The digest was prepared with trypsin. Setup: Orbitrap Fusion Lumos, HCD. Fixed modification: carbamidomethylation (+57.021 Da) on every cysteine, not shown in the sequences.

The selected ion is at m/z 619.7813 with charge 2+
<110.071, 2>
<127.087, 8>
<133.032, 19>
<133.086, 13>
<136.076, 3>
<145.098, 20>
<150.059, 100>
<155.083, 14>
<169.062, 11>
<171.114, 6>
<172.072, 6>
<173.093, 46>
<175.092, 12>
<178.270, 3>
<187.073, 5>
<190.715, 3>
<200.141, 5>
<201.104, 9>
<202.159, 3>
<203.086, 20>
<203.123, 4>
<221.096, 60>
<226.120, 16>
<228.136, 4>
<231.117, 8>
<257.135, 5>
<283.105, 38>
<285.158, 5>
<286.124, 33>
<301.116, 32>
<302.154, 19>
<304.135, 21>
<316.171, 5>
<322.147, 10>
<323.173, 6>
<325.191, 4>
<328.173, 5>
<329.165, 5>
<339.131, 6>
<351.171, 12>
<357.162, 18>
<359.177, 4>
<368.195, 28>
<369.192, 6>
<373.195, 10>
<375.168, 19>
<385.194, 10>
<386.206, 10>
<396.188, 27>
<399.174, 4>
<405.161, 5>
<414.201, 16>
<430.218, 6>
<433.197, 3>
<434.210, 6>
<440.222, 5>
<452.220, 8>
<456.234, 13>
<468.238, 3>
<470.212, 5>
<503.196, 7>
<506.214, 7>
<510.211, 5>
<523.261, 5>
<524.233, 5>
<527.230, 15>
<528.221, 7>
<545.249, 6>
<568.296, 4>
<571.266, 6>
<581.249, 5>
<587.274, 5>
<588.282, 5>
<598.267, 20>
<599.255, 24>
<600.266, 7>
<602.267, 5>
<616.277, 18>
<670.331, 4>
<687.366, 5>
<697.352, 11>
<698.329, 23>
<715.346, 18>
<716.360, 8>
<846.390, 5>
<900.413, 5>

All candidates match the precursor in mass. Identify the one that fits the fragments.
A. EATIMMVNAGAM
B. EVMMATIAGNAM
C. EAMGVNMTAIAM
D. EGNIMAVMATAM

D, EGNIMAVMATAM. b and y ions matched to peaks: 2 for A, 2 for B, 3 for C and 9 for D.

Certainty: 99%
Marked peaks: internal AT-CO = 145.098, y1 = 150.059, internal AT-H2O = 155.083, b2-H2O = 169.062, internal AV = 171.114, internal GN = 172.072, internal AT = 173.093, b2 = 187.073, internal NI-CO = 200.141, y2-H2O = 203.086, internal VM-CO = 203.123, y2 = 221.096, internal NI = 228.136, internal VM = 231.117, b3-H2O = 283.105, internal GNI = 285.158, b3 = 301.116, internal MAV = 302.154, y3-H2O = 304.135, internal IMA = 316.171, y3 = 322.147, internal NIM = 359.177, internal AVMA = 373.195, y4-H2O = 375.168, a4 = 386.206, b4-H2O = 396.188, b4 = 414.201, internal MAVM = 433.197, y5-H2O = 506.214, b5-H2O = 527.230, b5-NH3 = 528.221, a6 = 588.282, b6-H2O = 598.267, b6-NH3 = 599.255, b6 = 616.277, b7-NH3 = 698.329, b7 = 715.346, b8 = 846.390